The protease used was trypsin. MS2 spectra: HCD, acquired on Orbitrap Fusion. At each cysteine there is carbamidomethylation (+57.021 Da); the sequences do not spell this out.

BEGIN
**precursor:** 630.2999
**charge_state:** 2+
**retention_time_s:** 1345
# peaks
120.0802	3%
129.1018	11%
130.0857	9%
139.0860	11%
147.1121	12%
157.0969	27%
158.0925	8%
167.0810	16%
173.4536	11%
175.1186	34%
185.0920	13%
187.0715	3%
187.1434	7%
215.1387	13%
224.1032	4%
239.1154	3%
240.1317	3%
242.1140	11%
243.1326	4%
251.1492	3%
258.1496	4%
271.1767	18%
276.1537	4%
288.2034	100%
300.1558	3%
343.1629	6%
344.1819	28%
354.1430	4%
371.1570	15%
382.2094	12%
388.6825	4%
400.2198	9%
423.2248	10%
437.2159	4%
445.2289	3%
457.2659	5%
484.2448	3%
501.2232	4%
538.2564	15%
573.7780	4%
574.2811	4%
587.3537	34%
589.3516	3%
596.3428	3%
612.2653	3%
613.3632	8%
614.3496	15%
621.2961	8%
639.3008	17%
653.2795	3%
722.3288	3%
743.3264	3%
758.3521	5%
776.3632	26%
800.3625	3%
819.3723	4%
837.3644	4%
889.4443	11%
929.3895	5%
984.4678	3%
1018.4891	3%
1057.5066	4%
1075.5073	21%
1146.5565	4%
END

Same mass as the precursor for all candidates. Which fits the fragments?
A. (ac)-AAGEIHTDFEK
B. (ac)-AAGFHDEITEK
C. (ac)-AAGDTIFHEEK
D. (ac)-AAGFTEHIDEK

(A)
Per candidate, the matched b and y ions number 19 for A, 9 for B, 9 for C and 9 for D.

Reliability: strong
Marked peaks:
157.10,a2
776.36,y6
1075.51,y9
639.30,y5
167.08,b2-H2O
371.16,b4
538.26,y4
185.09,b2
215.14,internal EI-CO
147.11,y1
889.44,y7
129.10,y1-H2O
242.11,b3
423.22,y3
130.09,y1-NH3
621.30,b6
343.16,a4
758.35,y6-H2O
819.37,b8-H2O
354.14,internal HTD
837.36,b8
388.68,y6++
1146.56,y10
224.10,b3-H2O
1057.51,y9-H2O
574.28,y10++ isotope
437.22,internal GEIH
243.13,internal EI
501.22,y8-NH3++
258.15,y2-H2O
573.78,y10++
276.15,y2
445.23,y7++
1018.49,y8
187.07,internal GE
300.16,internal GEI
239.12,internal HT
120.08,imm F
484.24,b5
251.15,internal IH